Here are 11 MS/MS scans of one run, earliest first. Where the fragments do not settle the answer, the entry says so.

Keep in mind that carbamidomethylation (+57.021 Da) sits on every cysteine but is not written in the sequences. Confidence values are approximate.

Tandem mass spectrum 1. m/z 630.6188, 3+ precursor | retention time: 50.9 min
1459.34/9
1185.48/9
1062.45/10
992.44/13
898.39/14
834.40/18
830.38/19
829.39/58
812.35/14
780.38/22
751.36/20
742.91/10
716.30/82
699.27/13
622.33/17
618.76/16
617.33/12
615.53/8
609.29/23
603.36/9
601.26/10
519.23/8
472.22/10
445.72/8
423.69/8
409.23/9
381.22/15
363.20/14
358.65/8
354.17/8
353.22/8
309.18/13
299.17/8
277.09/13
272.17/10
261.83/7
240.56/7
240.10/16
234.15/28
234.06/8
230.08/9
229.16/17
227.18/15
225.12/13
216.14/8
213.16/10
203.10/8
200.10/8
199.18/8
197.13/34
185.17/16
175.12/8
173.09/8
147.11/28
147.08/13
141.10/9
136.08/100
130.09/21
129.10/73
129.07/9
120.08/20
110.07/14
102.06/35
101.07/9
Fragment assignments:
147.11  y1 +K
234.15  y2 +S
622.33  y5 +MKE
751.36  y6 +E
898.39  y7 +M(ox)
601.26  b5
716.30  b6 +D
358.65  b6++
829.39  b7 +L
992.44  b8 +Y
129.10  y1-H2O
130.09  y1-NH3
216.14  y2-H2O
173.09  y3-H2O++
699.27  b6-NH3
812.35  b7-NH3
609.29  p-CH4SO+++
277.09  internal-M(ox)E
102.06  Imm-E
136.08  Imm-Y
Ranked matches: {"(carb)-TREGNDLYM(ox)EMKESK": "medium"}
Neutral mass: 1888.835 Da

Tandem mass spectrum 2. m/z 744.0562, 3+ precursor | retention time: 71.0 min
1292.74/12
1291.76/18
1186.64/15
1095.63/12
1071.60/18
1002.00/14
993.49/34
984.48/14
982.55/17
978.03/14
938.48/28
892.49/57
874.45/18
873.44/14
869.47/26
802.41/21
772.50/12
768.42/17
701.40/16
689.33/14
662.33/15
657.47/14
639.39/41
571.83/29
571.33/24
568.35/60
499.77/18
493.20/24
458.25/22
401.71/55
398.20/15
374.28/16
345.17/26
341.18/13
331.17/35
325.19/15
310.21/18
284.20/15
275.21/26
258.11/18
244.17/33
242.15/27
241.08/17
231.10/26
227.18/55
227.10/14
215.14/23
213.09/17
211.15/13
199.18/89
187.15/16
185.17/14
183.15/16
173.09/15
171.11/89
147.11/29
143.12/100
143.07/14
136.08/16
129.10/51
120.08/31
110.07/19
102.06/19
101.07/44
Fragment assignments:
147.11  y1 +K
275.21  y2 +K
374.28  y3 +V
657.47  y6 +GLL
772.50  y7 +D
1071.60  y11
1186.64  y12 +D
873.44  y17++
1002.00  y19++ +QE
227.18  b2 +IL
129.10  y1-H2O
993.49  y19-NH3++
199.18  a2
284.20  internal-GLL
101.07  Imm-Q
102.06  Imm-E
Ranked matches: {"ILQEETDTLDGNGADGLLVKK with an M+1 precursor": "medium", "ILQ(deam)EETDTLDGNGADGLLVKK": "very low"}
The extra dalton could be deamidation or an isotope peak.
Neutral mass: 2229.147 Da (M+1 peak)

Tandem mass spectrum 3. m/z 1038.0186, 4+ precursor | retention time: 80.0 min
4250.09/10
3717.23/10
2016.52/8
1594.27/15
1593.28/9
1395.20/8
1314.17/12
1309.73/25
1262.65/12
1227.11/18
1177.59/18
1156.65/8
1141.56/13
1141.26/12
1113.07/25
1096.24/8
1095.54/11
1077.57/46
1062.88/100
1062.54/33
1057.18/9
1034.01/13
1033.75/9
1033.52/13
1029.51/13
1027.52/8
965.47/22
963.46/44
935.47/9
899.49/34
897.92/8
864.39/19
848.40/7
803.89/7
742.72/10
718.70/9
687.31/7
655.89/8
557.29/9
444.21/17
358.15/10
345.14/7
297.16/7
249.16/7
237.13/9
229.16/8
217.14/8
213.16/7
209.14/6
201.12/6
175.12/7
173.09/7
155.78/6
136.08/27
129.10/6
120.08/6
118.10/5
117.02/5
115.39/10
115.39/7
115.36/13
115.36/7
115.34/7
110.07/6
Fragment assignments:
175.12  y1 +R
1077.57  y19++
718.70  y19+++
1113.07  y20++ +A
1177.59  y21++ +E
1227.11  y22++ +V
1262.65  y23++ +A
1593.28  y30++
1062.54  y30+++
1095.54  y31+++ +V
1141.26  y32+++ +H
864.39  b7
963.46  b8 +V
848.40  b16++
897.92  b17++ +V
803.89  b15-H2O++
249.16  a2
1033.52  p-NH3++++
110.07  Imm-H
120.08  Imm-F
136.08  Imm-Y
1062.88  y30+++ isotope
Ranked matches: {"LYTEGYHVPAGATYTAVEAPKGEFGVYLVSNGTNRPYR with an M+1 precursor": "low"}
Neutral mass: 4148.045 Da (M+1 peak)

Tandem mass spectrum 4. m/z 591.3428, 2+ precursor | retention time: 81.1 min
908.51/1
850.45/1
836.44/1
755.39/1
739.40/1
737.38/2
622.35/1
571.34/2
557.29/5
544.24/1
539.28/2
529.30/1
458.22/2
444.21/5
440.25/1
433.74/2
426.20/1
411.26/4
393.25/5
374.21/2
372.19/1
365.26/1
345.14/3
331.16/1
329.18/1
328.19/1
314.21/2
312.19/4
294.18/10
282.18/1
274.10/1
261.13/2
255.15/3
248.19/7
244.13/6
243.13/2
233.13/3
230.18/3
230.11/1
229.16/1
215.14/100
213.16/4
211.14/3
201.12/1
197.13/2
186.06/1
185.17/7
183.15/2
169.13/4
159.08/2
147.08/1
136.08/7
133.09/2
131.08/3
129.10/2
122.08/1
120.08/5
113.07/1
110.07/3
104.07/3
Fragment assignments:
215.14  y2 +PV
314.21  y3 +V
213.16  b2 +VI
328.19  b3 +D
557.29  b6 +TGA
197.13  y2-H2O
539.28  b6-H2O
185.17  a2
529.30  a6
131.08  internal-TG-CO
159.08  internal-TG
183.15  internal-PL-CO
201.12  internal-TV
211.14  internal-PL
230.11  internal-TGA
274.10  internal-DTG
282.18  internal-APL
294.18  internal-PLT-H2O
312.19  internal-PLT
345.14  internal-DTGA
411.26  internal-PLTV
Ranked matches: {"VIDTGAPLTVPV": "medium"}
Neutral mass: 1180.671 Da

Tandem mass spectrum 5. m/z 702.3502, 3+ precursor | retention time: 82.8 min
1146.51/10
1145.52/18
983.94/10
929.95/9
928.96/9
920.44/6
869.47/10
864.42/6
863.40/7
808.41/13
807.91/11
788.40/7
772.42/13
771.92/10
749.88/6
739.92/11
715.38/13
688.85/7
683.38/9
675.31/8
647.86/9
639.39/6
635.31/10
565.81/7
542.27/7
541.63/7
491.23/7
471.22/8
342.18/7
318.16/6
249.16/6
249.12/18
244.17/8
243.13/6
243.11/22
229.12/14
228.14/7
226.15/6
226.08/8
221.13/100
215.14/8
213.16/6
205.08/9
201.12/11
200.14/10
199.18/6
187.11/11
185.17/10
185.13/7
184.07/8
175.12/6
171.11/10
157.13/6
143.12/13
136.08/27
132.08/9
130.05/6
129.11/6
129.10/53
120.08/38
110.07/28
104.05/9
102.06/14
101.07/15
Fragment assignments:
205.08  y2 +GE
318.16  y3 +L
675.31  y6 +GHY
788.40  y7 +I
1145.52  y10 +PEM
807.91  y14++
928.96  y16++ +NQ
249.12  b2 +TF
491.23  b4 +NQ
130.05  y1-H2O
749.88  y13-NH3++
920.44  y16-NH3++
221.13  a2
342.18  internal-NQV
471.22  internal-PEMI
101.07  Imm-Q
102.06  Imm-E
104.05  Imm-M
110.07  Imm-H
120.08  Imm-F
136.08  Imm-Y
808.41  y14++ isotope
Ranked matches: {"TFNQVEIKPEMIGHYLGE": "medium"}
Neutral mass: 2104.029 Da

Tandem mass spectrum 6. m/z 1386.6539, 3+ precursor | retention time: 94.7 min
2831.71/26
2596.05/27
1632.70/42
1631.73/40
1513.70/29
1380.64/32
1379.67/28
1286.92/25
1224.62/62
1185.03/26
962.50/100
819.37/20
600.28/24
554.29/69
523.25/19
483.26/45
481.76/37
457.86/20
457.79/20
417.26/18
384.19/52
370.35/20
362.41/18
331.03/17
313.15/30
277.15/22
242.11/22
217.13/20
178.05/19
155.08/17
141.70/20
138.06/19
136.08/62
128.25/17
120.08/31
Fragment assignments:
417.26  y3 +KNR
962.50  y8
481.76  y8++
1631.73  y30++
277.15  b2 +YL
120.08  Imm-F
136.08  Imm-Y
Ranked matches: {"YLGPFSGATPSYLTGEFPGDYGWDTAGLSADPETFAKNR with an M+2 precursor": "low"}
Neutral mass: 4156.940 Da (M+2 peak)

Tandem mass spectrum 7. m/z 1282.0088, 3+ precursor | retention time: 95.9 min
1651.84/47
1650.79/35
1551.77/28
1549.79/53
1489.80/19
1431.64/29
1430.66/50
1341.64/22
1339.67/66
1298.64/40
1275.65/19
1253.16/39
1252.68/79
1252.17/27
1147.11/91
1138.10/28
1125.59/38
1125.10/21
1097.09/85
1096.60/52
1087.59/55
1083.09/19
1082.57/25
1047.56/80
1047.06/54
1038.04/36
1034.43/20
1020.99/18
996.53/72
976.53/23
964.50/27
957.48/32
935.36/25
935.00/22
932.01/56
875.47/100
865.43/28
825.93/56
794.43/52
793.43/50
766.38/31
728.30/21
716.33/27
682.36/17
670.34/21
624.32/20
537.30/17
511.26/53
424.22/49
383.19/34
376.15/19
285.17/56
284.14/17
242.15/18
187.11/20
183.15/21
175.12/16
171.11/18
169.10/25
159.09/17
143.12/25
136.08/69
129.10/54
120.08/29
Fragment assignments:
424.22  y4
537.30  y5 +L
766.38  y7 +ND
865.43  y8 +V
964.50  y9 +V
1339.67  y12 +PYD
670.34  y12++
1549.79  y14 +PI
285.17  b2 +RQ
511.26  b4 +PE
793.43  b7 +GPK
825.93  b16++
875.47  b17++ +V
932.01  b18++ +L
996.53  b19++ +E
1047.06  b20++ +T
1096.60  b21++ +V
1147.11  b22++ +T
1252.17  b24++ +PI
1038.04  b20-H2O++
1087.59  b21-H2O++
1138.10  b22-H2O++
1275.65  p-NH3+++
143.12  internal-LG-CO
171.11  internal-LG
376.15  internal-PYD
120.08  Imm-F
136.08  Imm-Y
1047.56  b20++ isotope
1097.09  b21++ isotope
Ranked matches: {"RQPEGPKPGFVLGESAVLETVTPIPYDVVNDLKGGY with an M+2 precursor": "fairly high"}
Calculated monoisotopic mass: 3840.9938 Da
Matched intensity: 59%
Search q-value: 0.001
From protein: 60S ribosomal protein L21 (AXG93_3893s1150, A0A176WA97)
Residues: 130-165
Neutral mass: 3843.005 Da (M+2 peak)
Order not fixed by the main ion series: R1-Q2, P3-E4, G5-K7, P8-A16, P23-I24, P25-D27, N30-D31, K33-Y36

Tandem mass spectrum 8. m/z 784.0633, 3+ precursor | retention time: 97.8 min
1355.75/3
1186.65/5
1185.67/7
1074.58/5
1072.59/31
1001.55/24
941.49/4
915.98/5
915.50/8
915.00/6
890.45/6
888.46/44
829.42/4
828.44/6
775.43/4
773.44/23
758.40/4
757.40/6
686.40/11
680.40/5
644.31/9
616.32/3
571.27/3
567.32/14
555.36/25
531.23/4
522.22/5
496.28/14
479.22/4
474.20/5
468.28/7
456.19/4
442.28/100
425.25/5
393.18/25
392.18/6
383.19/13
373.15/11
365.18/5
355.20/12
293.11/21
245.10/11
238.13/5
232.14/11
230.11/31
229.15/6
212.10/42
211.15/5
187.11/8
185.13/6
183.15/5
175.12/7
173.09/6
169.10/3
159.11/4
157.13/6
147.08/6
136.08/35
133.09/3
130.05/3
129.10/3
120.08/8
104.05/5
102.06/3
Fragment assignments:
175.12  y1 +R
232.14  y2 +G
442.28  y4 +PI
555.36  y5 +I
686.40  y6 +M
773.44  y7 +S
888.46  y8 +D
1001.55  y9 +I
1072.59  y10 +A
1185.67  y11 +I
915.00  y17++
230.11  b2 +(carb)-SV
393.18  b3 +Y
522.22  b4 +E
425.25  y4-NH3
212.10  b2-H2O
365.18  a3
157.13  internal-IA-CO
183.15  internal-IP-CO
185.13  internal-IA
211.15  internal-IP
245.10  internal-PM(ox)
293.11  internal-YE
373.15  internal-PM(ox)Q
392.18  internal-VYE
474.20  internal-PM(ox)QT
531.23  internal-PM(ox)QTG
644.31  internal-PM(ox)QTGL
102.06  Imm-E
104.05  Imm-M
136.08  Imm-Y
915.50  y17++ isotope
Ranked matches: {"(carb)-SVYEPM(ox)QTGLIAIDSMIPIGR": "fairly high"}
Calculated monoisotopic mass: 2349.1709 Da
Mass error: -1.2 ppm
Matched intensity: 74%
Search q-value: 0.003
From protein: ATP synthase subunit alpha, chloroplastic (atpA, P06283)
Residues: 142-162
Neutral mass: 2349.168 Da
Order not fixed by the main ion series: S1-V2, P5-L10, P18-I19

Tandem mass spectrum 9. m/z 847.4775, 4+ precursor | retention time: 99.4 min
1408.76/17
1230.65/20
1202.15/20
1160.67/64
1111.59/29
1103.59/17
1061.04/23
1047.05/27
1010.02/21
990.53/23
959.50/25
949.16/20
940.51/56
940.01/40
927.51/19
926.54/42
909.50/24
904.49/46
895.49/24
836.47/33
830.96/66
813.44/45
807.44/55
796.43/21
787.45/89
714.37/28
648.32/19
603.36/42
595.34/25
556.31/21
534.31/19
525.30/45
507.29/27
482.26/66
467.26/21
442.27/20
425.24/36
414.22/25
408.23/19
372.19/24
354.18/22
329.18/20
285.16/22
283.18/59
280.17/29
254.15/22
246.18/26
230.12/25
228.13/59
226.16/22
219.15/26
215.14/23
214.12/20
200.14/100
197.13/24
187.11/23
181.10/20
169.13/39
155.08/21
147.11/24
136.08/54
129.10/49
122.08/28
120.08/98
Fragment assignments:
147.11  y1 +K
246.18  y2 +V
836.47  y7
1160.67  y10 +PNI
787.45  y14++
525.30  y14+++
830.96  y15++ +S
904.49  y16++ +F
940.01  y17++ +A
1047.05  y19++ +DV
1103.59  y20++ +L
228.13  b2 +NI
285.16  b3 +G
372.19  b4 +S
714.37  b7 +ITQ
813.44  b8 +V
926.54  b9 +I
129.10  y1-H2O
895.49  y16-H2O++
354.18  b4-H2O
467.26  b5-H2O
796.43  b8-NH3
909.50  b9-NH3
200.14  a2
155.08  internal-GP
169.13  internal-PV-CO
197.13  internal-PV
215.14  internal-IT
230.12  internal-TQ
254.15  internal-GPV
283.18  internal-PGK
329.18  internal-TQV
414.22  internal-PGKM
425.24  internal-PVLD
120.08  Imm-F
136.08  Imm-Y
940.51  y17++ isotope
Ranked matches: {"NIGSITQVIGPVLDVAFSPGKMPNIYNSLIVK with an M+2 precursor": "fairly high"}
Calculated monoisotopic mass: 3383.8527 Da
Matched intensity: 68%
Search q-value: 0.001
From protein: ATP synthase subunit beta, chloroplastic (atpB, P06284)
Residues: 17-48
Neutral mass: 3385.881 Da (M+2 peak)
Order not fixed by the main ion series: N1-I2, I5-Q7, G10-V12, D14-V15, P19-M22, P23-I25, Y26-I30

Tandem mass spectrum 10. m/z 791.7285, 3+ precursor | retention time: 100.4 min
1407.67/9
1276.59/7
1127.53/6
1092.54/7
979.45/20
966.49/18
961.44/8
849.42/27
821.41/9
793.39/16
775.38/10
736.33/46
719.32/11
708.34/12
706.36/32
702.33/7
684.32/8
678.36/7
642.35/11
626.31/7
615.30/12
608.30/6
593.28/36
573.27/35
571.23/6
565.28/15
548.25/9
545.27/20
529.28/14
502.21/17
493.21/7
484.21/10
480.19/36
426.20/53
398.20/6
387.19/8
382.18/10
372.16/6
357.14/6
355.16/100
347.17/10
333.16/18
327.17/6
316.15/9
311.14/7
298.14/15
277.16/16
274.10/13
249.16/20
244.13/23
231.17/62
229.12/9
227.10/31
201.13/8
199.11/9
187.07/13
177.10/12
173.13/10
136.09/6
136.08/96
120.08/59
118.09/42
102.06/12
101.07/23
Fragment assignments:
118.09  y1 +V
231.17  y2 +L
966.49  y8
333.16  b3 +GFQ
480.19  b4 +M(ox)
593.28  b5 +I
706.36  b6 +L
793.39  b7 +S
979.45  b9 +GE
1092.54  b10 +L
529.28  b5-CH4SO
775.38  b7-H2O
961.44  b9-H2O
1276.59  b12-H2O
177.10  a2
565.28  a5
678.36  a6
173.13  internal-LS-CO
187.07  internal-GE
199.11  internal-PE-CO
201.13  internal-LS
227.10  internal-PE
229.12  internal-LD
249.16  internal-YL-CO
274.10  internal-SGE
277.16  internal-YL
298.14  internal-LDS-H2O
311.14  internal-FY
316.15  internal-LDS
347.17  internal-QAF
355.16  internal-PEQ
382.18  internal-AFY
387.19  internal-LSGE
426.20  internal-PEQA
573.27  internal-PEQAF
736.33  internal-PEQAFY
101.07  Imm-Q
102.06  Imm-E
120.08  Imm-F
136.08  Imm-Y
Ranked matches: {"GFQM(ox)ILSGELDSLPEQAFYLV": "high"}
Calculated monoisotopic mass: 2372.1610 Da
Mass error: +1.1 ppm
Matched intensity: 80%
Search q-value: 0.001
From protein: ATP synthase subunit beta, chloroplastic (atpB, P06284)
Residues: 455-475
Neutral mass: 2372.164 Da
Order not fixed by the main ion series: G1-Q3, G8-E9, D11-L13, P14-Y19

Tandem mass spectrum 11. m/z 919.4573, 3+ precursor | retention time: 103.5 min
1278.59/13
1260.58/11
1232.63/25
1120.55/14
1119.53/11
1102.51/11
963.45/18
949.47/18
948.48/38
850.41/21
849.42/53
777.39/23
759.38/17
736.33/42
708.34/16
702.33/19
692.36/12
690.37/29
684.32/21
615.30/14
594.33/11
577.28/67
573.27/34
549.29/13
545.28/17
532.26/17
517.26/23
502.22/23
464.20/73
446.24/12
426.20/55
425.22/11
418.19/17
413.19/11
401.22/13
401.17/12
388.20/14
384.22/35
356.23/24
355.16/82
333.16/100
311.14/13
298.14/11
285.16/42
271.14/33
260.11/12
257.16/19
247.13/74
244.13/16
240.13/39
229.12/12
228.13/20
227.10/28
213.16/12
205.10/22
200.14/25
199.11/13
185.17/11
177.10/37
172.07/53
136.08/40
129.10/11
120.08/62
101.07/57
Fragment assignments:
247.13  y2 +ID
418.19  y4 +GN
517.26  y5 +V
205.10  b2 +GF
333.16  b3 +Q
464.20  b4 +M
577.28  b5 +I
690.37  b6 +L
777.39  b7 +S
963.45  b9 +GE
1278.59  b12 +LDS
229.12  y2-H2O
401.17  y4-NH3
759.38  b7-H2O
177.10  a2
549.29  a5
271.14  internal-VGN
285.16  internal-GNI
355.16  internal-PEQ
384.22  internal-LVGN
426.20  internal-PEQA
573.27  internal-PEQAF
736.33  internal-PEQAFY
101.07  Imm-Q
120.08  Imm-F
136.08  Imm-Y
Ranked matches: {"GFQMILSGELDSLPEQAFYLVGNID": "fairly high"}
Calculated monoisotopic mass: 2755.3415 Da
Mass error: +3.1 ppm
Matched intensity: 59%
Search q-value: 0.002
From protein: ATP synthase subunit beta, chloroplastic (atpB, P06284)
Residues: 455-479
Neutral mass: 2755.350 Da
Order not fixed by the main ion series: G1-F2, G8-E9, L10-S12, L13-L20, G22-N23, I24-D25

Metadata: The specimen is from Marchantia polymorpha. Protein cleavage by trypsin. Mass spectrometer: Q Exactive. Fragmentation method: HCD.